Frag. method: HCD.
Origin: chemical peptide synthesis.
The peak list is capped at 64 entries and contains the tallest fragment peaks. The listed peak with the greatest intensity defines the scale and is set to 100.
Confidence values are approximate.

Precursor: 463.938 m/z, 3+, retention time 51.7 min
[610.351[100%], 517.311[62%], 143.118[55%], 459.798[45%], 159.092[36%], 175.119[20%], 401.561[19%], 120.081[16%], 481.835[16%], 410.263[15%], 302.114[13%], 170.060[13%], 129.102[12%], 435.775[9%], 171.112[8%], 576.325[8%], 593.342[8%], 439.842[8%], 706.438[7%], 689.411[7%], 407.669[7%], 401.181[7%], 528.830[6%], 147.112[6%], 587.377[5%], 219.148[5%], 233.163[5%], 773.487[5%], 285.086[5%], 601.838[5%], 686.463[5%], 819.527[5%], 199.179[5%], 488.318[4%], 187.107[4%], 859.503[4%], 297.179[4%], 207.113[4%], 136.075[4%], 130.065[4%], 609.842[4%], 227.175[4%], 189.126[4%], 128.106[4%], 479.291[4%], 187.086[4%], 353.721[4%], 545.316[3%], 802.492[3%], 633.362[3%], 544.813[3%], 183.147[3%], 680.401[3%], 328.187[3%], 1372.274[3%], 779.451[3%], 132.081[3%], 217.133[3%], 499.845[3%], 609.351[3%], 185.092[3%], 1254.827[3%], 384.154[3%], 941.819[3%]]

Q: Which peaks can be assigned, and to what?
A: y(1) = 175.119 | y(4)^2 = 297.179 | y(5) = 706.438 | y(5)^2 = 353.721 | y(6) = 819.527 | y(6)^2 = 410.263 | y(7)^2 = 459.798 | y(8)^2 = 517.311 | y(9)^2 = 610.351 | b(2) = 171.112 | y(4)-NH3 = 576.325 | y(5)-NH3 = 689.411 | y(6)-NH3 = 802.492 | y(9)-NH3^2 = 601.838 | b(7)-H2O = 779.451 | a(2) = 143.118 | internal II-CO = 199.179 | internal II = 227.175 | internal WD = 302.114 | internal DVI = 328.187 | internal WDV = 401.181 | Imm-Y = 136.075 | Imm-W = 159.092

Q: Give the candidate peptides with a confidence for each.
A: GLWDVIIYVRR
Estimated confidence: high

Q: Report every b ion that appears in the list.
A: b2.

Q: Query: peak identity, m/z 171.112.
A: You are looking at b(2) at m/z 171.112, which corresponds to the first 2 residues (GL), charge 1+.

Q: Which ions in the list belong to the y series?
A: y1, y4, y5, y6, y7, y8 and y9.